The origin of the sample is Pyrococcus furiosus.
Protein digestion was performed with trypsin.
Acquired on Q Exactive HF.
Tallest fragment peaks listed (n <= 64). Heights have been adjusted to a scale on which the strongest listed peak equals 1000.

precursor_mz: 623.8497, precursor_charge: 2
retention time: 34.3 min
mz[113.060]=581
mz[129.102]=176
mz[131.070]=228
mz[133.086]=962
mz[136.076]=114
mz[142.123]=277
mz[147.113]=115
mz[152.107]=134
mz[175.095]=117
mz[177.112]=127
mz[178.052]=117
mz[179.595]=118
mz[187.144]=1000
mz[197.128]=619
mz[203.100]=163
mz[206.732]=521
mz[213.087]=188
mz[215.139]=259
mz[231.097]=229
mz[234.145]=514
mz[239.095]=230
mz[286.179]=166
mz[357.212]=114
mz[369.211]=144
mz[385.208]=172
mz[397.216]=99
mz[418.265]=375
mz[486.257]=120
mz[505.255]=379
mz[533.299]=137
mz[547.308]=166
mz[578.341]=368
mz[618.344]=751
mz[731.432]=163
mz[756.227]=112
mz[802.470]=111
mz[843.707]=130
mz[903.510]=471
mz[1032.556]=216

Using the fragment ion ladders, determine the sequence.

The precursor at m/z 623.8497, charge 2+, has a neutral mass of 1245.685 Da.

y ladder as read from the C-terminus, with water plus a proton (19.018) as the base:
y1 147.113: +128.095 = K
y2 234.145: +87.032 = S
y4 418.265: +184.120 = a gap consistent with A + L/I
y5 547.308: +129.043 = E
y6 618.344: +71.036 = A
y7 731.432: +113.088 = L/I
y8 802.470: +71.038 = A
y9 903.510: +101.040 = T
y10 1032.556: +129.046 = E
Subtract the last y ion from the whole peptide (MH+): 214.14 = a gap consistent with L/I + T

Combined: [gap 214.14]ETALAE[gap 184.120]SK. These steps give only the mass of each gap. L stands for leucine or isoleucine, which have the same mass.

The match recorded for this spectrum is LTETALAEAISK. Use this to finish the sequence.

- LT: calculated 214.132, observed 214.14
- AI: calculated 184.121, observed 184.120
Whole peptide: calculated 1245.682 Da, measured 1245.685.

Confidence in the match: 99%
Ion assignments: {"187.144": "a2", "618.344": "y6", "197.128": "b2-H2O", "234.145": "y2", "903.510": "y9", "418.265": "y4", "215.139": "b2", "231.097": "internal-TE", "1032.556": "y10", "213.087": "internal-TE-H2O", "129.102": "y1-H2O", "385.208": "internal-ALAE", "547.308": "y5", "203.100": "internal-TE-CO", "731.432": "y7", "147.113": "y1", "357.212": "y7-H2O 2+", "802.470": "y8"}